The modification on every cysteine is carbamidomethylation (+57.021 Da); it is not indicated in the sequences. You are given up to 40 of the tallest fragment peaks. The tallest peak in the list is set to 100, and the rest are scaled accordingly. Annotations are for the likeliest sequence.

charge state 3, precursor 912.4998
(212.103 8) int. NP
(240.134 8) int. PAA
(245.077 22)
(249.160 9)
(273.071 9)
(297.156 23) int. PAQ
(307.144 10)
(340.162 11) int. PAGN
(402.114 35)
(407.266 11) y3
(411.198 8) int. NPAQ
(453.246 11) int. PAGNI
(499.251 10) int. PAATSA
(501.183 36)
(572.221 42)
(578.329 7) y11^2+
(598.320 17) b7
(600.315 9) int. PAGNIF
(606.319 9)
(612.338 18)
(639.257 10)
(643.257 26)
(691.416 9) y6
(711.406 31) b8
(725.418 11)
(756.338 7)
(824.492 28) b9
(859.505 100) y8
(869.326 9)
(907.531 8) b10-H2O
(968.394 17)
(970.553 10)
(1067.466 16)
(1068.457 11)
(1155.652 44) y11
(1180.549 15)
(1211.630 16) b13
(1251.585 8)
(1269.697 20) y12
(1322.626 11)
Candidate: VPAATSAIITNDGVGVNPAQPAGNIFLK - 0.90
Monoisotopic mass: 2734.4654 Da
Intensity explained: 53%
Backbone bonds with an ion: 9 of 27
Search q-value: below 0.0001
Observed mass: 2734.478 Da

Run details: The proteins had been digested by trypsin. Peptides were fragmented with HCD.